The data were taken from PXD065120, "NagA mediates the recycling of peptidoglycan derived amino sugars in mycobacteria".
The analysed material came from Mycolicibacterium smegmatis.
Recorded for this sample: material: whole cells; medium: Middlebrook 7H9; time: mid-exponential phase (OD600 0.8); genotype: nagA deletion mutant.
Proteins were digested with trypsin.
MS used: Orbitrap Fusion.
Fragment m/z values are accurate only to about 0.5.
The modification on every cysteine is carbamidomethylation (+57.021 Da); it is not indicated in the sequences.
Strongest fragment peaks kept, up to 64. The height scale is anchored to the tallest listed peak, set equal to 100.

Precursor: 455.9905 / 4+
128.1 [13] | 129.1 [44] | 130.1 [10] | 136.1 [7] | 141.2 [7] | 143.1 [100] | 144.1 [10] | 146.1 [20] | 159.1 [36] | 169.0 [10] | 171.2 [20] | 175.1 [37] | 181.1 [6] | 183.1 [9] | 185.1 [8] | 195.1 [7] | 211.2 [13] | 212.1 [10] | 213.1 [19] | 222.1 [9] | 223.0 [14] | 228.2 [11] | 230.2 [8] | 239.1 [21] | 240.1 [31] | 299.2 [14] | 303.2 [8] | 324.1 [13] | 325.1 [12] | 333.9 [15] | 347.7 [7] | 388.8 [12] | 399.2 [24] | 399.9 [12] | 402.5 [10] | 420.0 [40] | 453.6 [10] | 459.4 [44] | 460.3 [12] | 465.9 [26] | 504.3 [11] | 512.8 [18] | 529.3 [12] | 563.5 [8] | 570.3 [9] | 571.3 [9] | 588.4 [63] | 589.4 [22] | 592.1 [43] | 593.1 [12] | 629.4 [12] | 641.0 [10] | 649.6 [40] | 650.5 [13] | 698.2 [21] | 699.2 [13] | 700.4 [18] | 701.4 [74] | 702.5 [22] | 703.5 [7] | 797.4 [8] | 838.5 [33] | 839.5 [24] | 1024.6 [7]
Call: AVQQPDGTWHIEGVKR, 0.99
Error: -0.0 ppm; Cleavages seen: 13 of 15; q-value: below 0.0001; Residues whose order the peaks leave open: A1-V2, G13-V14
Peaks accounted for: a2 143.1 | y6 701.4 | y5 588.4 | y4 459.4 | y10^2+ 592.1 | y11^2+ 649.6 | y7^2+ 420.0 | y1 175.1 | Imm-W 159.1 | y7 838.5 | y12^3+ 465.9 | b8^2+ 399.2 | y5 isotope 589.4 | y6 isotope 702.5 | y12^2+ 698.2 | b2 171.2 | y8^2+ 512.8 | b3 299.2 | y4 isotope 460.3 | y5-NH3 571.3 | y5-H2O 570.3 | y4^2+ 230.2 | y9^2+ 563.5 | y2 303.2 | b8 797.4 | y8 1024.6